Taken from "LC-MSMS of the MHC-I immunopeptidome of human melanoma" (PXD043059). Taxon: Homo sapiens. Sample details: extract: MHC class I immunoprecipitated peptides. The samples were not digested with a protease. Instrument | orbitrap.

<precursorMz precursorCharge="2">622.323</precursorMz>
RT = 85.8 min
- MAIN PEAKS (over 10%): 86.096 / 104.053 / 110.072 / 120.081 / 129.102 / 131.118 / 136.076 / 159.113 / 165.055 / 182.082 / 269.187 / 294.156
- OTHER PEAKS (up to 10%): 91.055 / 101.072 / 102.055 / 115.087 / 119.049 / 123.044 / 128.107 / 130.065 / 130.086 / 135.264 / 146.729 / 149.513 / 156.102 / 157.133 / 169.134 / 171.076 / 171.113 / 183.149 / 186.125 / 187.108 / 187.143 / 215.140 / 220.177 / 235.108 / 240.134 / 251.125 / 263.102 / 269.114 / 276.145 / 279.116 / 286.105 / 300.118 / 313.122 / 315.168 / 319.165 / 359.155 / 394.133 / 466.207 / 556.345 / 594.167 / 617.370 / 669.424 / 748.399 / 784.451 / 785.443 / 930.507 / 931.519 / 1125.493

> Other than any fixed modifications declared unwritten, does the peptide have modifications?
None.

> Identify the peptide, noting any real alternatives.
SVQKLIDFMY
Conf.: near certain

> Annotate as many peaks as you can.
mz,ion
182.082,y1
313.122,y2
187.108,b2
315.168,b3
556.345,b5
669.424,b6
784.451,b7
931.519,b8
159.113,a2
235.108,int. DF-CO
263.102,int. DF
279.116,int. FM
86.096,immonium L/I
101.072,immonium Q
104.053,immonium M
120.081,immonium F
136.076,immonium Y

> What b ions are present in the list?
b2, b3, b5, b6, b7 and b8.